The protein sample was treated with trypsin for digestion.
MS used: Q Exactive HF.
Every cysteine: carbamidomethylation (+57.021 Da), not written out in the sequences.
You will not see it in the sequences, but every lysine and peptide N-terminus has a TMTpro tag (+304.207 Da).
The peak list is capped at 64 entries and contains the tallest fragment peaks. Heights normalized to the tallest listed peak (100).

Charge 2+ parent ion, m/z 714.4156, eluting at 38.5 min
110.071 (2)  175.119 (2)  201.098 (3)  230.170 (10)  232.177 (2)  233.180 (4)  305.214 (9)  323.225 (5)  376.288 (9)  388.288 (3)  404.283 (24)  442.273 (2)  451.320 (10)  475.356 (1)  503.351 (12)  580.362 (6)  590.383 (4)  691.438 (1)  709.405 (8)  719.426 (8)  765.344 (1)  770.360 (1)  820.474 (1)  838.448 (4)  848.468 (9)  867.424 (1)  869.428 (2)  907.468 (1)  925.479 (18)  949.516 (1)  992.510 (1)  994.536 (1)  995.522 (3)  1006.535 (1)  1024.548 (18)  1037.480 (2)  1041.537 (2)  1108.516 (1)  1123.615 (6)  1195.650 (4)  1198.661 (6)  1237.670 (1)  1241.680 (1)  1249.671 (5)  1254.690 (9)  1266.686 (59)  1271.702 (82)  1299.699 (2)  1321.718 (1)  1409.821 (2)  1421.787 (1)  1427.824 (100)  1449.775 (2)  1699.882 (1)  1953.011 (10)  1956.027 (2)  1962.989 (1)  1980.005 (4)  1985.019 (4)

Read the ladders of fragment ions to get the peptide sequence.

Precursor m/z 714.4156 at 2+ works out to 1426.817 Da neutral mass.

From a start of water plus a proton (19.018), the y ions read from the C-terminal end:
y1 451.320: +432.302 = K(+304.21)
y2 580.362: +129.042 = E
y3 709.405: +129.043 = E
y4 838.448: +129.043 = E
y5 925.479: +87.031 = S
y6 1024.548: +99.069 = V
End of the y ladder to MH+: 403.28 = V with the terminal +304.21

For the b series, read from the N-terminus and start from a proton (1.007):
b1 404.283: +403.276 = V with the terminal +304.21
b2 503.351: +99.068 = V
b3 590.383: +87.032 = S
b4 719.426: +129.043 = E
b5 848.468: +129.042 = E
Mass difference, last b ion to MH+ minus H2O: 561.35 = a gap that may be E + K(+304.21) (this step gives no order)

The assignment is VVSEEEK, and calculation gives its mass as 1426.816 Da.

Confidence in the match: 0.99
Fragment assignments:
305.214 → whole tag
376.288 → a(1)
404.283 → b(1)
451.320 → y(1)
475.356 → a(2)
503.351 → b(2)
580.362 → y(2)
590.383 → b(3)
709.405 → y(3)
719.426 → b(4)
820.474 → a(5)
838.448 → y(4)
848.468 → b(5)
907.468 → y(5)-H2O
925.479 → y(5)
1006.535 → y(6)-H2O
1024.548 → y(6)
1427.824 → parent